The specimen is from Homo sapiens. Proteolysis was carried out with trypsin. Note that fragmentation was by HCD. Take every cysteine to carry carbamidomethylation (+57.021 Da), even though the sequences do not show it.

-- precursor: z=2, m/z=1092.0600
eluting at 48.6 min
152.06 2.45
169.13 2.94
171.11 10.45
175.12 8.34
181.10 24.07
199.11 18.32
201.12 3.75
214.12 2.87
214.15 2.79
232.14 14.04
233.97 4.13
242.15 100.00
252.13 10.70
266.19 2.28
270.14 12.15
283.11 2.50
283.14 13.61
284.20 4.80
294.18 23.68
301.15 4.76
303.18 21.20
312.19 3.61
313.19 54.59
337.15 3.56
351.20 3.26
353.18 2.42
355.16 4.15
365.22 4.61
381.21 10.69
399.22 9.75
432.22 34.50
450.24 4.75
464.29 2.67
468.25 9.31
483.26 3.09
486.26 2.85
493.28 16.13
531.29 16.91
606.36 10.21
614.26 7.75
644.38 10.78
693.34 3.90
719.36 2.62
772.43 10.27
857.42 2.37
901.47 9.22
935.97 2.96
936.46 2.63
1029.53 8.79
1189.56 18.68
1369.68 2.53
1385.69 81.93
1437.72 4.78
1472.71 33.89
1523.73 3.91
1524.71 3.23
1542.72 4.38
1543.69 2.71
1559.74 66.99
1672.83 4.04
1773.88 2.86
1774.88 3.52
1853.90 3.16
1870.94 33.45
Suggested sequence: (carb)-VVAPTISSPVCQEQLVEAGR
ID confidence: confident
Precursor error: +0.1 ppm; Intensity explained: 86%; Protein match: Talin-1 (TLN1, Q9Y490); Protein positions: 722-741; Order not fixed by the main ion series: V1-V2, P9-V10
Assignments:
242.15  b2
1385.69  y12
1559.74  y14
313.19  b3
432.22  y4
1472.71  y13
1870.94  y17
181.10  internal-PT-H2O
294.18  internal-PTI-H2O
303.18  y3
1189.56  y10
199.11  internal-PT
531.29  y5
493.28  b5-H2O
232.14  y2
270.14  internal-APT
644.38  y6
252.13  internal-APT-H2O
171.11  internal-VA
772.43  y7
606.36  b6-H2O
399.22  internal-PTIS
901.47  y8
1029.53  y9
175.12  y1
614.26  internal-PVCQE
1542.72  y14-NH3
1672.83  y15
693.34  y12 2+
201.12  internal-IS
312.19  internal-PTI
1774.88  y16 13C
1853.90  y17-NH3
935.97  y17 2+
1773.88  y16
486.26  internal-PTISS
214.15  a2